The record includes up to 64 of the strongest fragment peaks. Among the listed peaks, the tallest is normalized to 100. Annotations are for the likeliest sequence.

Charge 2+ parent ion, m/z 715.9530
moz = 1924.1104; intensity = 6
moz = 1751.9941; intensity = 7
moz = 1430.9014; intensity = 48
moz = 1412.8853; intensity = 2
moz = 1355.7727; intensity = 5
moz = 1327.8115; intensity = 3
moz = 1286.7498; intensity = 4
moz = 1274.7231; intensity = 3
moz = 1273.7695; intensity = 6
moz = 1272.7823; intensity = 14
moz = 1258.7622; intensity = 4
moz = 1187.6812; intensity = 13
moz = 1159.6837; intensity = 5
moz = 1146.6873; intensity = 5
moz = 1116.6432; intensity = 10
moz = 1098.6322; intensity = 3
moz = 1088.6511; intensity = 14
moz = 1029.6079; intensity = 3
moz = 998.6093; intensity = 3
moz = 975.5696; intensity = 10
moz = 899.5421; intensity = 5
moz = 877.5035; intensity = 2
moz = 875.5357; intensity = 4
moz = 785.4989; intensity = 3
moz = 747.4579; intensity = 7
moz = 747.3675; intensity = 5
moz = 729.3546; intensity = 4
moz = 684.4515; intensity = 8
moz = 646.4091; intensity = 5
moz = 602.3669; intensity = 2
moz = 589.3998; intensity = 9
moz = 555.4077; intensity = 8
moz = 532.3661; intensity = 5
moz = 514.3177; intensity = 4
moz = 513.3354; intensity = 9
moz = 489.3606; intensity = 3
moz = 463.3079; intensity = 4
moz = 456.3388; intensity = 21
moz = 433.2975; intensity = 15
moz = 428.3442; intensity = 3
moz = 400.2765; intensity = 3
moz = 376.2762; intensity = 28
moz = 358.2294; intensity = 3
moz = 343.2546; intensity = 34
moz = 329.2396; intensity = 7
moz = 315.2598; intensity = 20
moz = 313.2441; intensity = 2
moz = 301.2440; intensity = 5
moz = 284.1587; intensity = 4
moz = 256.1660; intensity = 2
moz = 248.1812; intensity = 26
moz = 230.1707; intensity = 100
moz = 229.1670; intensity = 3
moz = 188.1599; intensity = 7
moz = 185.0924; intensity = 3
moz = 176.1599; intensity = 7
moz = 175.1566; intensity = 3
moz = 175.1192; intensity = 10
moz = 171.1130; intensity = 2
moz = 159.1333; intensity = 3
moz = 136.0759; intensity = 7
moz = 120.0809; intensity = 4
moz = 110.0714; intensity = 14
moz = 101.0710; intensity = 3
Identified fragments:
y1	376.2762
y2	433.2975
y3	532.3661
y4	646.4091
y5	747.4579
y7	975.5696
y8	1088.6511
b1	343.2546
b2	456.3388
b3	555.4077
b4	684.4515
b5	785.4989
b6	899.5421
b7	998.6093
a1	315.2598
a2	428.3442
precursor	1430.9014
cleaved tag	230.1707
Peptide: (tmt)-IIVETNVGK(tmt) - confident, 99%
Molecular formula: C59[13C]8H117N13[15N]2O18; Monoisotopic mass: 1429.8910 Da; Explained intensity: 56%; Cleavages seen: 8 of 8; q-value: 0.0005; Protein match: Pancreatic triacylglycerol lipase (PNLIP, P16233); Species: Homo sapiens

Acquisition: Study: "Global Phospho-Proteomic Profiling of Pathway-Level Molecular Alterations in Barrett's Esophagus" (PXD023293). organism=Homo sapiens. Protease: trypsin. The instrument used was Q Exactive HF-X. The peak lists were processed by MaxQuant, which moves fragments of known charge to their 1+ m/z.